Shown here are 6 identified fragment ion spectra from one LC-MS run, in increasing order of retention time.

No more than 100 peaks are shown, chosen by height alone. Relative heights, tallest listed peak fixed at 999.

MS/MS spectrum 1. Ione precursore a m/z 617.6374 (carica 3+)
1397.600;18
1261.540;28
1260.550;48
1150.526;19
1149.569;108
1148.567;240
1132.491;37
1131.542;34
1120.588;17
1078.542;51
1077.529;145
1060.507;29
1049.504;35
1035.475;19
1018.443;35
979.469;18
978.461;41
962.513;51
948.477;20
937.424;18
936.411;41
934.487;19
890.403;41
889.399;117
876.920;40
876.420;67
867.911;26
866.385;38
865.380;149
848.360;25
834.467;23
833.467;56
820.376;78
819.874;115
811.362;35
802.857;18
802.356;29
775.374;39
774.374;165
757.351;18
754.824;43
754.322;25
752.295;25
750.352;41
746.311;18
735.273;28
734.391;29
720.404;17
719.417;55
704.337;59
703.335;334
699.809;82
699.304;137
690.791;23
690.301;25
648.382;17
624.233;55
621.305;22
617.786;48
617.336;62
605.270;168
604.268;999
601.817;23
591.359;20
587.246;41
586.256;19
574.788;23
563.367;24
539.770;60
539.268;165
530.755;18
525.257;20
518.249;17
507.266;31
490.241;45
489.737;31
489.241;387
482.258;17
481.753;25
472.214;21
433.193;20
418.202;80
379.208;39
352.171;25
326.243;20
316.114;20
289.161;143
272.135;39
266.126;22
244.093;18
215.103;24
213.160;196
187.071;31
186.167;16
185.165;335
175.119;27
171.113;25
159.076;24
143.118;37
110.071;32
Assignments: y1 +R 175.119, y2 +N 289.161, y3 +E 418.202, y4 +A 489.241, y5 +D 604.268, y6 +V 703.335, y6^2 352.171, y7 +A 774.374, y8 +D 889.399, y9 +E 1018.443, y10 +N 1132.491, y12 +GA 1260.550, y13 +H 1397.600, y13^2 699.304, y15^2 +LQ 819.874, y16^2 +L 876.420, b2 +VL 213.160, b3 +L 326.243, b5 +QH 591.359, b6 +G 648.382, b7 +A 719.417, b8 +N 833.467, b9^2 +E 481.753, b10 +D 1077.529, b10^2 539.268, b11 +A 1148.567, b11^2 574.788, y2-17 272.135, y4-17 472.214, y5-18 586.256, y5-17 587.246, y7-17 757.351, y13-18^2 690.301, y13-17^2 690.791, y14-18^2 754.322, y14-17^2 754.824, y15-17^2 811.362, y16-17^2 867.911, b10-17 1060.507, b10-17^2 530.755, b11-17 1131.542, a2 185.165, a5 563.367, internal-AV-28 143.118, internal-DA-28 159.076, internal-AV 171.113, internal-DA 187.071, internal-VD 215.103, internal-NE 244.093, internal-QH 266.126, internal-EDA 316.114, internal-LQH 379.208, imm. H 110.071, a2+i 186.167, b9^2+i 482.258, y4+i 490.241, b10^2+i 539.770, y5+i 605.270, y13^2+i 699.809, y6+i 704.337, y7+i 775.374, y15^2+i 820.376, b8+i 834.467, y16^2+i 876.920, y8+i 890.403, b10+i 1078.542, b11+i 1149.569
Shortlist: {"VLLQHGANEDAVDAENR": 0.99}

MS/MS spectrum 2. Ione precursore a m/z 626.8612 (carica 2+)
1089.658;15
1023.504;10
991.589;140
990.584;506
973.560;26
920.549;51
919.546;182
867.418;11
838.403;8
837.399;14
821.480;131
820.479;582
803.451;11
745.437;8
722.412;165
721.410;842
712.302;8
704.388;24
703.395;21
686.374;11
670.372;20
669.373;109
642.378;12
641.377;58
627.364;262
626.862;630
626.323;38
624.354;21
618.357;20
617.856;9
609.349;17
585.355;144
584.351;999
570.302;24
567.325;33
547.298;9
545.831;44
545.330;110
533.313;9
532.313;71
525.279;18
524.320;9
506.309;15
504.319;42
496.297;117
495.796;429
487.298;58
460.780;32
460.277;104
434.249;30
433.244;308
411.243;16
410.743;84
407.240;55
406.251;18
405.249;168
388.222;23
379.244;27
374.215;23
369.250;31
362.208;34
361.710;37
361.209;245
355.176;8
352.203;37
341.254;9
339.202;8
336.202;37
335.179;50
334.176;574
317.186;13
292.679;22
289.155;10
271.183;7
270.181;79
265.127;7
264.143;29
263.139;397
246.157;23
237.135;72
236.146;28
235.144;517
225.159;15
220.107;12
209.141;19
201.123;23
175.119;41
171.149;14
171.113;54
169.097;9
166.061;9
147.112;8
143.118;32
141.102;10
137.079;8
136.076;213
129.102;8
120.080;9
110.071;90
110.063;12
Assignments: y1 +R 175.119, y2 +A 246.157, y3 +Q 374.215, y4 +L 487.298, y5 +P 584.351, y5^2 292.679, y6 +H 721.410, y6^2 361.209, y7 +V 820.479, y7^2 410.743, y8 +V 919.546, y8^2 460.277, y9 +A 990.584, y9^2 495.796, y10 +V 1089.658, y10^2 545.330, b2 +YV 263.139, b3 +A 334.176, b4 +V 433.244, b5 +V 532.313, b6 +H 669.373, y5-17 567.325, y6-17 704.388, y7-17 803.451, y9-17 973.560, a2 235.144, a4 405.249, a5 504.319, a6 641.377, p-18^2 617.856, p^2 626.862, internal-VA-28 143.118, internal-VA 171.113, internal-VH-28 209.141, internal-VH 237.135, internal-VAV 270.181, internal-VVH 336.202, internal-PLQ 339.202, internal-VAVV 369.250, internal-AVVH 407.240, imm. H 110.071, imm. Y 136.076, imm. Y+i 137.079, a2+i 236.146, b2+i 264.143, internal-VAV+i 271.183, b3+i 335.179, y6^2+i 361.710, y6^2+2i 362.208, a4+i 406.251, y7^2+i 411.243, b4+i 434.249, y8^2+i 460.780, y9^2+i 496.297, b5+i 533.313, y10^2+i 545.831, y5+i 585.355, p^2+i 627.364, a6+i 642.378, b6+i 670.372, y6+i 722.412, y7+i 821.480, y8+i 920.549, y9+i 991.589
Shortlist: {"YVAVVHPLQAR": 0.99}

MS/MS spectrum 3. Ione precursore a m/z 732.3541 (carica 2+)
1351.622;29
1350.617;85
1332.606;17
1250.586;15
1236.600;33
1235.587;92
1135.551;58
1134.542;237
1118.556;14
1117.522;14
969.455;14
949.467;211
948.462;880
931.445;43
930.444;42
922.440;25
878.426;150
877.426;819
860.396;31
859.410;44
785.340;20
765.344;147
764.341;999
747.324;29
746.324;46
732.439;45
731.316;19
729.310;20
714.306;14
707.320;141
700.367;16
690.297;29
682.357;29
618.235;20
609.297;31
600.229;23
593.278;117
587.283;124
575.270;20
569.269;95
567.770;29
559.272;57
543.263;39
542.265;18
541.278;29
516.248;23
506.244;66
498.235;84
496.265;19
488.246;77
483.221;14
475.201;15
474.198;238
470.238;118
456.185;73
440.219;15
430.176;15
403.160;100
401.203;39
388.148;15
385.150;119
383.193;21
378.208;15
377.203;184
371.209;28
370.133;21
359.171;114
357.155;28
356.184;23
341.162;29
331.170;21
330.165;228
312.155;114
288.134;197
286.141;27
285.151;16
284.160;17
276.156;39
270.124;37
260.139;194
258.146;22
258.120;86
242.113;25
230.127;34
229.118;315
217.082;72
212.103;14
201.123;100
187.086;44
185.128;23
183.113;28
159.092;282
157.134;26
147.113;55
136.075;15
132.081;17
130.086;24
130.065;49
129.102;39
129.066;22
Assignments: y1 +K 147.113, y2 +E 276.156, y3 +T 377.203, y4 +E 506.244, y5 +S 593.278, y6 +N 707.320, y7 +G 764.341, y8 +L 877.426, y9 +A 948.462, y10 +W 1134.542, y10^2 567.770, y11 +T 1235.587, y12 +D 1350.617, b2 +ID 229.118, b3 +T 330.165, b4 +W 516.248, b5 +A 587.283, b6 +L 700.367, y1-18 129.102, y1-17 130.086, y2-18 258.146, y5-18 575.270, y6-17 690.297, y7-18 746.324, y8-18 859.410, y8-17 860.396, y9-18 930.444, y9-17 931.445, y10-17 1117.522, y11-18^2 609.297, y12-18 1332.606, b3-18 312.155, b4-18 498.235, b5-18 569.269, b6-18 682.357, a2 201.123, internal-AL-28 157.134, internal-AL 185.128, internal-DT 217.082, internal-TW-28 260.139, internal-TW-18 270.124, internal-TW 288.134, internal-TWA-18 341.162, internal-TWA 359.171, internal-WAL 371.209, internal-DTW-18 385.150, internal-GNSE 388.148, internal-DTW 403.160, internal-DTWA 474.198, imm. W 159.092, b3+i 331.170, y3+i 378.208, internal-DTWA+i 475.201, y7-18+i 747.324, y7+i 765.344, y8+i 878.426, y9+i 949.467, y10+i 1135.551, y11+i 1236.600, y12+i 1351.622
Shortlist: {"IDTWALGNSETEK": 0.99}

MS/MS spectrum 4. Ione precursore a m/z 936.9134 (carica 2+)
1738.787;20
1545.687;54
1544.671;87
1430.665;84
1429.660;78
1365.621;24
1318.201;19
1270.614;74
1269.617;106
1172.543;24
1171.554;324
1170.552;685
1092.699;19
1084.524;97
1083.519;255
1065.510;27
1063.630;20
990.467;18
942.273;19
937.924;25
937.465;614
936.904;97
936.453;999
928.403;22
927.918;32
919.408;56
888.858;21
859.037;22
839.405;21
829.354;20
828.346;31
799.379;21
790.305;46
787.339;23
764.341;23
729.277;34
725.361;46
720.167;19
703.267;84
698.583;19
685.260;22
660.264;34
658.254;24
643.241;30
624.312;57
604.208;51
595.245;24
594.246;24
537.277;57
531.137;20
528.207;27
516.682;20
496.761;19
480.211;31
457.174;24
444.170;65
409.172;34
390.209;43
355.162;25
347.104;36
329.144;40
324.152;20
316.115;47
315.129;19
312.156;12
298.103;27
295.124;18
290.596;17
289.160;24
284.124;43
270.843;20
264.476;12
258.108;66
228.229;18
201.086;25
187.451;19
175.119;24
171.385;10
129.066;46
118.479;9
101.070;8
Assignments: y1 +R 175.119, y2 +N 289.160, y3 +T 390.209, y4 +F 537.277, y5 +S 624.312, y6 +T 725.361, y7 +N 839.405, y9 +FP 1083.519, y10 +S 1170.552, y11 +V 1269.617, y12 +C[+57.0215] 1429.660, y13 +D 1544.671, b2 +GA 129.066, b3 +E 258.108, b4 +A 329.144, b5 +D 444.170, b6 +C[+57.0215] 604.208, b7 +V 703.267, b8 +S 790.305, y8-17 919.408, y9-18 1065.510, y13-17^2 764.341, b7-18 685.260, a2 101.070, p-18^2 927.918, p-17^2 928.403, internal-AE 201.086, internal-EAD-18 298.103, internal-EAD 316.115, internal-ADC[+57.0215] 347.104, y9+i 1084.524, y10+i 1171.554, y11+i 1270.614, y12+i 1430.665, y13+i 1545.687
Shortlist: {"GAEADC[+57.0215]VSFPNTSFTNR": 0.95, "GAEADC[+57.0215]VSPFNTSFTNR": 0.05}
These differ by one swap of neighbours.

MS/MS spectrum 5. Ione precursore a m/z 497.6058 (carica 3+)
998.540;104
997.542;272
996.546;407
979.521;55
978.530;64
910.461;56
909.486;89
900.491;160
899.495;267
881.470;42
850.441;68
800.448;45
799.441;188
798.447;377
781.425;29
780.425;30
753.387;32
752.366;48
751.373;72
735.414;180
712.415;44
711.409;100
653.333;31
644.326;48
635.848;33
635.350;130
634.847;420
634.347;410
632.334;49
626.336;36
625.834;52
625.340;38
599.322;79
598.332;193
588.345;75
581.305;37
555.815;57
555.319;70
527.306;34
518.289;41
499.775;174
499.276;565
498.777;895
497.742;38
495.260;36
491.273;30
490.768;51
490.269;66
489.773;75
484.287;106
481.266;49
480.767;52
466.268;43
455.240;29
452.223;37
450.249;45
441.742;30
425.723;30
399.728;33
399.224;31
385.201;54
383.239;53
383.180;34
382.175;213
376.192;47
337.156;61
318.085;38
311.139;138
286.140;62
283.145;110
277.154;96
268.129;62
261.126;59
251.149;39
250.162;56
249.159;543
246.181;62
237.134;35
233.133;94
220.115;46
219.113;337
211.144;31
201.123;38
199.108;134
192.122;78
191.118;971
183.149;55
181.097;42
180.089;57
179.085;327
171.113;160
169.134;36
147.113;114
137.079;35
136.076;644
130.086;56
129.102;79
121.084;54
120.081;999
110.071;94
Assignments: y1 +K 147.113, y2 +V 246.181, y3 +H 383.239, y4 +T 484.287, y5 +N 598.332, y6 +L 711.409, y7 +S 798.447, y7^2 399.728, y8 +T 899.495, y8^2 450.249, y9 +P 996.546, y10^2 +L 555.319, b2 +AF 219.113, b3 +Y 382.175, b4 +L 495.260, y1-18 129.102, y1-17 130.086, y5-17 581.305, y9-18 978.530, y9-17 979.521, y9-18^2 489.773, a2 191.118, internal-PT-28 171.113, internal-PT-18 181.097, internal-LP-28 183.149, internal-PT 199.108, internal-SL 201.123, internal-LP 211.144, internal-HV 237.134, internal-YL-28 249.159, internal-PTS-18 268.129, internal-YL 277.154, internal-FY-28 283.145, internal-PTS 286.140, internal-FY 311.139, internal-LPTS 399.224, internal-NTHV 452.223, imm. H 110.071, imm. F 120.081, imm. Y 136.076, imm. F+i 121.084, imm. Y+i 137.079, a2+i 192.122, b2+i 220.115, internal-YL-28+i 250.162, b3+i 383.180, y10^2+i 555.815, y6+i 712.415, y8+i 900.491, y9+i 997.542, y9+2i 998.540
Shortlist: {"AFYLPTSLNTHVK": 0.99}

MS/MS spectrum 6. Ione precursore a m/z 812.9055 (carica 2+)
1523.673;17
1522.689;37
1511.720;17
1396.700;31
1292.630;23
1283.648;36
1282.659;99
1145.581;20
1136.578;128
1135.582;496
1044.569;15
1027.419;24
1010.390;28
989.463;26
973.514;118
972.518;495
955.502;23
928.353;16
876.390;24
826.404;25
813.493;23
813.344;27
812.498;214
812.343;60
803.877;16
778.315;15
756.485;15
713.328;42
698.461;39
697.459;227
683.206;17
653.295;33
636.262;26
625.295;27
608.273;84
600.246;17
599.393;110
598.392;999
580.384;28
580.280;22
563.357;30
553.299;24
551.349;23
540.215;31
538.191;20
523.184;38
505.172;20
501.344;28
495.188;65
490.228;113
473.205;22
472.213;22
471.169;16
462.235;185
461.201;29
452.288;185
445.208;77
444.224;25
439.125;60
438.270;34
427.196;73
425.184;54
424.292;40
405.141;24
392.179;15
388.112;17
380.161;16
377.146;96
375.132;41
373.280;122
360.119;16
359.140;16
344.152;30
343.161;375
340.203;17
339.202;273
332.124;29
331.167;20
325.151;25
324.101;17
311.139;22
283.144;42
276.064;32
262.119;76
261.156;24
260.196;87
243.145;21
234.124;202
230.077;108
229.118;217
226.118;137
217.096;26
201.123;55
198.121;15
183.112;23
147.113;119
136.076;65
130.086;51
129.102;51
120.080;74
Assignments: y1 +K 147.113, y2 +I 260.196, y3 +L 373.280, y4 +Q 501.344, y5 +P 598.392, y6 +V 697.459, y8 +C[+57.0215]D 972.518, y9 +Y 1135.582, y10 +F 1282.659, y11 +N 1396.700, y12 +D 1511.720, b2 +LD 229.118, b3 +N 343.161, b4 +F 490.228, b5 +Y 653.295, b7 +C[+57.0215]D 928.353, b8 +V 1027.419, y1-18 129.102, y1-17 130.086, y8-17 955.502, b3-18 325.151, b4-18 472.213, b4-17 473.205, b5-17 636.262, b8-17 1010.390, a2 201.123, a4 462.235, a5 625.295, internal-PQ 226.118, internal-DN 230.077, internal-NF-28 234.124, internal-NF 262.119, internal-C[+57.0215]D 276.064, internal-FY-28 283.144, internal-FY 311.139, internal-YC[+57.0215] 324.101, internal-PQL 339.202, internal-C[+57.0215]DV 375.132, internal-DNF 377.146, internal-NFY 425.184, internal-VPQL 438.270, internal-YC[+57.0215]D 439.125, internal-PQLI 452.288, internal-FYC[+57.0215] 471.169, imm. F 120.080, imm. Y 136.076, internal-PQL+i 340.203, y5+i 599.393, y6+i 698.461, y8+i 973.514, y9+i 1136.578
Shortlist: {"LDNFYC[+57.0215]DVPQLIK": 0.99}

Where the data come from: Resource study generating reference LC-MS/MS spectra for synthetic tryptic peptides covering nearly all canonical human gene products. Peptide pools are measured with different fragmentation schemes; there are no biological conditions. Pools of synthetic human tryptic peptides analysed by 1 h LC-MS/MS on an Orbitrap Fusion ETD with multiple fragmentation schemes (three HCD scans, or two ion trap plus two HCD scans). Experimental condition: run type: standard. Frag. method: HCD. Source: synthetic peptides.